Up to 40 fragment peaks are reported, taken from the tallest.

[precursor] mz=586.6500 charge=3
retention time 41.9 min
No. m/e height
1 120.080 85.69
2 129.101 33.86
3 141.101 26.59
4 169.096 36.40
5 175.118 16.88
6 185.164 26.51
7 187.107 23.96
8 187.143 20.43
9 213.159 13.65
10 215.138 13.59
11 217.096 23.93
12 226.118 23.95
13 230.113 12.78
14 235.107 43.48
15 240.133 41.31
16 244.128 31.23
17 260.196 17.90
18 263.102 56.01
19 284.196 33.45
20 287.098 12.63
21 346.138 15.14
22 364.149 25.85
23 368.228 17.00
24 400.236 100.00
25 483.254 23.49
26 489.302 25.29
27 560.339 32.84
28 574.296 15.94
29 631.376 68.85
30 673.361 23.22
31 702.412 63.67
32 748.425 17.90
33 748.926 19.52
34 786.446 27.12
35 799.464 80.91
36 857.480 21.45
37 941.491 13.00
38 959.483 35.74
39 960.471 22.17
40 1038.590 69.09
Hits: unassigned

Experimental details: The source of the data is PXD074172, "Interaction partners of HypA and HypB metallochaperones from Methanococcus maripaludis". Taxonomy: Methanococcus maripaludis. Digestion: trypsin. For these measurements the instrument was Orbitrap Fusion Lumos.